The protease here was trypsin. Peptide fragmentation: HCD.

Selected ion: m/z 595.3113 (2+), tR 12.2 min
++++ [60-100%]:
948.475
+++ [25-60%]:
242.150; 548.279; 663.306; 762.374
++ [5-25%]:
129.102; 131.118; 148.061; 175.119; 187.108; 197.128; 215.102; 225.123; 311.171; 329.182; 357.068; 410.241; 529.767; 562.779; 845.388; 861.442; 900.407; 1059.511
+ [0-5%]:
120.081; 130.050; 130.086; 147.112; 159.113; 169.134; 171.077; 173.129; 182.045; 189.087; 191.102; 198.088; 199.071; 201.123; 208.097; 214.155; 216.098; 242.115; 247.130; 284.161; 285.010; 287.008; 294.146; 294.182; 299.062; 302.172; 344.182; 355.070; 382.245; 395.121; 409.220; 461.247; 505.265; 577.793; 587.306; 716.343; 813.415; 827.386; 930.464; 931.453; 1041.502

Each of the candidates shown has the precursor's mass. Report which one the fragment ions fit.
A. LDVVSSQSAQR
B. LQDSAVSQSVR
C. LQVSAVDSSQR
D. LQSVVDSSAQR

Answer: D

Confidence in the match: 99%
Assignments: 159.113 = int. SV-CO, 175.119 = y1, 187.108 = int. SV, 198.088 = int. QS-H2O, 214.155 = a2, 215.102 = int. VD, 216.098 = int. QS, 225.123 = b2-NH3, 242.150 = b2, 311.171 = b3-H2O, 329.182 = b3, 410.241 = b4-H2O, 461.247 = y4, 529.767 = y10-H2O^2, 548.279 = y5, 663.306 = y6, 762.374 = y7, 861.442 = y8, 930.464 = y9-H2O, 931.453 = y9-NH3, 948.475 = y9, 1059.511 = y10-NH3